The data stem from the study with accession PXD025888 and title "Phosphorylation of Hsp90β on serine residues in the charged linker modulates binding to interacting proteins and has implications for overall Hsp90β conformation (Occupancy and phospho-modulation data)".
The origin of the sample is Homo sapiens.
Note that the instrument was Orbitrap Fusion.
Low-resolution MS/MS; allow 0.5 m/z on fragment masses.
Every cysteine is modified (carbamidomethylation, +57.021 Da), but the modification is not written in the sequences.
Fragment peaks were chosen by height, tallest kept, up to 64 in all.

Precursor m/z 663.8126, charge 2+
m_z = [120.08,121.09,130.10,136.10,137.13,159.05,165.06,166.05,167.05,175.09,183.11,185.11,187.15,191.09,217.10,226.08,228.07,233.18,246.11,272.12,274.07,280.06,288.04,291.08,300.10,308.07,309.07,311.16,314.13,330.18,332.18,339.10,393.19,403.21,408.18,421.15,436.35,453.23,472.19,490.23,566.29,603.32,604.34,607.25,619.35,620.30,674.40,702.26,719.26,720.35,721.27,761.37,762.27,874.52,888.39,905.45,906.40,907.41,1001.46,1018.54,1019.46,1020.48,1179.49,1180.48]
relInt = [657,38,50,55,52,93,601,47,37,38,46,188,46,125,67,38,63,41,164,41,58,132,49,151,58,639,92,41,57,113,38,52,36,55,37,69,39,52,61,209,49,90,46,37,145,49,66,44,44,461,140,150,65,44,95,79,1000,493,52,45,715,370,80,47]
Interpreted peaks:
159.05 → imm(W)
185.11 → y1
280.06 → a2
291.08 → b2-17
308.07 → b2
314.13 → y2-18
332.18 → y2
393.19 → a3
421.15 → b3
472.19 → y4-18
490.23 → y4
607.25 → b4
619.35 → y5
620.30 → y5+i
702.26 → y6-18
720.35 → y6
721.27 → y6+i
888.39 → y7-18
906.40 → y7
907.41 → y7+i
1001.46 → y8-18
1019.46 → y8
1020.48 → y8+i
1179.49 → y9
1180.48 → y9+i
Suggested sequence: FCIWTESAFR(+10), very strong
Mods: a heavy SILAC label on R10
Calculated mass: 1325.6102 Da
Matched intensity: 60%
From protein: Large ribosomal subunit protein uL4 (RPL4, P36578)
Protein positions: 249-258
Species: Homo sapiens
Measured neutral mass: 1325.611 Da
Stretches of unproven order: S7-A8